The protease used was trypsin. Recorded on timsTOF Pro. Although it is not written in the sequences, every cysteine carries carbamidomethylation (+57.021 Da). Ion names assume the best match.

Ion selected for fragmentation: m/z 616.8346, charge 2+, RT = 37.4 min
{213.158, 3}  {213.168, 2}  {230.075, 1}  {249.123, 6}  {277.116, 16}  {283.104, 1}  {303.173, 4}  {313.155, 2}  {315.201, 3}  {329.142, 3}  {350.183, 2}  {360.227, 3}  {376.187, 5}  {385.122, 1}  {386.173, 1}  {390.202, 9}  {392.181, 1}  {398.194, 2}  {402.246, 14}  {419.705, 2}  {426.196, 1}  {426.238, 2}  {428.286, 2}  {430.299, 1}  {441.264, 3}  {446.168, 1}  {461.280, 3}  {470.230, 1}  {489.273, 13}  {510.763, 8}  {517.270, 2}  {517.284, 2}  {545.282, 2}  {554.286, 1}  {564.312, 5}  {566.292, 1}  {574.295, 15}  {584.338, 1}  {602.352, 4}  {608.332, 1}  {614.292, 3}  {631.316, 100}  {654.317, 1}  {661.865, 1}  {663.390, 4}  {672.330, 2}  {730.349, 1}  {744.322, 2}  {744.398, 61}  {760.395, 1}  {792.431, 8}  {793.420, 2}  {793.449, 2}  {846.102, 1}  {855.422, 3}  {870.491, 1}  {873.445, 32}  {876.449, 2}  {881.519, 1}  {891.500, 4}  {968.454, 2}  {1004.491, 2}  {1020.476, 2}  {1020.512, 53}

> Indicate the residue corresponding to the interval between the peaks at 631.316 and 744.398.
gap=113.082; residue=leucine or isoleucine (L/I); residue mass=113.084

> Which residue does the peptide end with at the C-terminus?
It is arginine (R).

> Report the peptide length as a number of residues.
11 residues in total.

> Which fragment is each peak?
303.17 → y2 +QR
402.25 → y3 +V
517.27 → y4 +D
574.30 → y5 +G
631.32 → y6 +G
744.40 → y7 +I
873.45 → y8 +E
1020.51 → y9 +F
510.76 → y9^2
213.16 → b2 +LV
360.23 → b3 +F
489.27 → b4 +E
602.35 → b5 +I
614.29 → y6-NH3
855.42 → y8-H2O
584.34 → b5-H2O
608.33 → p-NH3^2
230.08 → int GGD
249.12 → int FE-CO
277.12 → int FE
376.19 → int VFE
390.20 → int FEI

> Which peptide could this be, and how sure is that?
LVFEIGGDVQR [firm]

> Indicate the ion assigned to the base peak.
m/z 631.316 represents y6, namely the last 6 residues (GGDVQR), charge 1+.

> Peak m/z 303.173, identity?
m/z 303.173, ion y2, the last 2 residues (QR), charge 1+.